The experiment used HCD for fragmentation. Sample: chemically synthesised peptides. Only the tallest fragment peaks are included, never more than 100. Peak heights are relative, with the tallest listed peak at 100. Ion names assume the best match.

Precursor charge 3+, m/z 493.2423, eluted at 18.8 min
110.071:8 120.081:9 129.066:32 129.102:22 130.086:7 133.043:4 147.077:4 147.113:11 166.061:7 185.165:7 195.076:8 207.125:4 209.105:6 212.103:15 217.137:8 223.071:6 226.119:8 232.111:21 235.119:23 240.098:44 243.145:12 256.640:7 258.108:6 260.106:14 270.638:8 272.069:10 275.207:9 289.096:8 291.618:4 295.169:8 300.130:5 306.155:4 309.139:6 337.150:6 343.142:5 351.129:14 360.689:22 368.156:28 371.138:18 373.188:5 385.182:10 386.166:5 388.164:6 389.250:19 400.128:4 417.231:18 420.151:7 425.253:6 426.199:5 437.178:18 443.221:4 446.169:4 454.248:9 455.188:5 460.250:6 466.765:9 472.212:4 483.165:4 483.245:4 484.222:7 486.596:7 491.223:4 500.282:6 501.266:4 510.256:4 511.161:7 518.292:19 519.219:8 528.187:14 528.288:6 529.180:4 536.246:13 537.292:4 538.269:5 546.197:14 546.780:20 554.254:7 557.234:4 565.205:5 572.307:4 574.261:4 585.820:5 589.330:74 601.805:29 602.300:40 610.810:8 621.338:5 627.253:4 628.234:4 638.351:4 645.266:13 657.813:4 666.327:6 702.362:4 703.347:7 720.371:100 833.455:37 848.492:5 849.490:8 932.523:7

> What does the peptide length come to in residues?
The peptide has 12 residues.

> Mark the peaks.
y1 +K at 147.113 | y2 +K at 275.207 | y3 +N at 389.250 | y4 +E at 518.292 | y5 +A at 589.330 | y5^2 at 295.169 | y6 +M at 720.371 | y6^2 at 360.689 | y7 +I at 833.455 | y7^2 at 417.231 | y8 +V at 932.523 | y8^2 at 466.765 | y9^2 +C[+57.0215] at 546.780 | y10^2 +Q at 610.810 | b2 +EQ at 258.108 | b3 +Q at 386.166 | b4 +C[+57.0215] at 546.197 | b5 +V at 645.266 | y1-H2O at 129.102 | y1-NH3 at 130.086 | y4-H2O at 500.282 | y4-NH3 at 501.266 | y5-NH3 at 572.307 | y6-H2O at 702.362 | y6-NH3 at 703.347 | y9-NH3^2 at 538.269 | y10-H2O^2 at 601.805 | y10-NH3^2 at 602.300 | y11-NH3^2 at 666.327 | b2-H2O at 240.098 | b3-H2O at 368.156 | b4-H2O at 528.187 | b5-H2O at 627.253 | b5-NH3 at 628.234 | int(C[+57.0215]V-CO) at 232.111 | int(NK) at 243.145 | int(C[+57.0215]V) at 260.106 | int(QC[+57.0215]) at 289.096 | int(C[+57.0215]VI) at 373.188 | int(QC[+57.0215]V) at 388.164 | int(AENK) at 443.221 | int(MAEN) at 446.169 | immonium C(cam) at 133.043

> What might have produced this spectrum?
EQQC[+57.0215]VIMAENKK
Est. probability: 0.99

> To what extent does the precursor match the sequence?
From the calculated m/z, 493.2428, an error of -1.0 ppm follows.